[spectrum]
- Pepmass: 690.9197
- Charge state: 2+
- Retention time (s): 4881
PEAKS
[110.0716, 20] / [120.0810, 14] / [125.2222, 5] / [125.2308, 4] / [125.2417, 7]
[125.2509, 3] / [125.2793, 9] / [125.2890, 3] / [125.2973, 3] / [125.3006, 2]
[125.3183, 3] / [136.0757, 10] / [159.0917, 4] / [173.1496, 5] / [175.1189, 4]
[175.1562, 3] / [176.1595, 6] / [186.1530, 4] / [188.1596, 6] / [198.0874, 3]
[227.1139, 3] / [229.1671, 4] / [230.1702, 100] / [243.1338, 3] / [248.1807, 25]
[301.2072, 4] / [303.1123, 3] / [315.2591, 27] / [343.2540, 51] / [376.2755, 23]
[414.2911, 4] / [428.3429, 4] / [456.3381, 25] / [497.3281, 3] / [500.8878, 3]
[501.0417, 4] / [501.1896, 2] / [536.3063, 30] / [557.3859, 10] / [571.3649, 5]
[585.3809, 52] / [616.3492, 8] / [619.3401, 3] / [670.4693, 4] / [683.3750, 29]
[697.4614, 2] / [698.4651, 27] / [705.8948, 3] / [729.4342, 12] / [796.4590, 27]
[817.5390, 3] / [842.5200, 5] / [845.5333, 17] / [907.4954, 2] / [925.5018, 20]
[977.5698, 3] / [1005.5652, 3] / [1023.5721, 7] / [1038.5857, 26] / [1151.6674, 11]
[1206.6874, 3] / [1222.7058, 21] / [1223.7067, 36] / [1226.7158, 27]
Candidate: [TMT6plex]-LLELFC[Carbamidomethyl]K[TMT6plex]
How sure: 0.85
Other candidates: [TMT6plex]-ILELFC[Carbamidomethyl]K[TMT6plex] (confidence 0.10)
The sequence fits with Ile and with Leu.
Molecular formula: C59[13C]8H111N11[15N]2O15S; Matched intensity: 62%; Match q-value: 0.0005; Order not fixed by the main ion series: none
Fragment matches for the first candidate: 376.28 -> y1+, 536.31 -> y2+, 683.38 -> y3+, 796.46 -> y4+, 925.50 -> y5+, 1038.59 -> y6+, 343.25 -> b1+, 456.34 -> b2+, 585.38 -> b3+, 698.47 -> b4+, 845.53 -> b5+, 1005.57 -> b6+, 907.50 -> y5-H2O+, 315.26 -> a1+, 428.34 -> a2+, 557.39 -> a3+, 670.47 -> a4+, 817.54 -> a5+, 977.57 -> a6+, 243.13 -> int. LE, 120.08 -> F immonium, 230.17 -> tag ion

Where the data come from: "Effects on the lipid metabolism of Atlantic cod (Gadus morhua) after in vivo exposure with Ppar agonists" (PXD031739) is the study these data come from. The biological material was derived from Gadus morhua. The proteins underwent trypsin digestion. Setup: Q Exactive, HCD.